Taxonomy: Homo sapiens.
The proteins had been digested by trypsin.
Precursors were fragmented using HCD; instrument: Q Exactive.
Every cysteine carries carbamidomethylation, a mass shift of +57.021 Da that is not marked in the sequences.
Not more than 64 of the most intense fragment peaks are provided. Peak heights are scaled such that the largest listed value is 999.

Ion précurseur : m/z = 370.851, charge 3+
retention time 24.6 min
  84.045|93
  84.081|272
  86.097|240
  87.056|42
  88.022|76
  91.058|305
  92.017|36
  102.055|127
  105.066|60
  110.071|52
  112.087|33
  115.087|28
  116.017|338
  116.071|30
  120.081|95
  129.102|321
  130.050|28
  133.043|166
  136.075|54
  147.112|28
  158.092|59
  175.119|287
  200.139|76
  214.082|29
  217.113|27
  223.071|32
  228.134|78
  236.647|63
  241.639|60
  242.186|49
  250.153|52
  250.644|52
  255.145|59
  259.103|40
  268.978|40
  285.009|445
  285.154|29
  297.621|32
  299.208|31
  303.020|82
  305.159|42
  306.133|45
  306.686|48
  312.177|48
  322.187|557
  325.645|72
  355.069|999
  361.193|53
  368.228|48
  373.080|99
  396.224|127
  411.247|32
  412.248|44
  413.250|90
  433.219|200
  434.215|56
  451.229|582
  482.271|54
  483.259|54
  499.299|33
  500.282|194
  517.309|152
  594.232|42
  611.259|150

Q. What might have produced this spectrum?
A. KLGNSCEFR
Conf.: firm, 99%

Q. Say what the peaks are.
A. imm. E-H2O = 84.05; imm. K-NH3 = 84.08; imm. L/I = 86.10; imm. N = 87.06; imm. E = 102.06; imm. R-NH3 = 112.09; imm. F = 120.08; imm. C(cam) = 133.04; y1-NH3 = 158.09; y1 = 175.12; y3-H2O++ = 217.11; b5-H2O++ = 241.64; b2 = 242.19; b5++ = 250.64; internal GNS = 259.10; internal LGN = 285.15; y4-NH3++ = 297.62; b3 = 299.21; y2-NH3 = 305.16; y4++ = 306.13; y2 = 322.19; b4-NH3 = 396.22; b4 = 413.25; y3-H2O = 433.22; y3 = 451.23; b5-H2O = 482.27; b5-NH3 = 483.26; b5 = 500.28; y4-NH3 = 594.23; y4 = 611.26

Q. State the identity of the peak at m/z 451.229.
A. The peak at m/z 451.229 belongs to y3, i.e. the last 3 residues (EFR), charge 1+.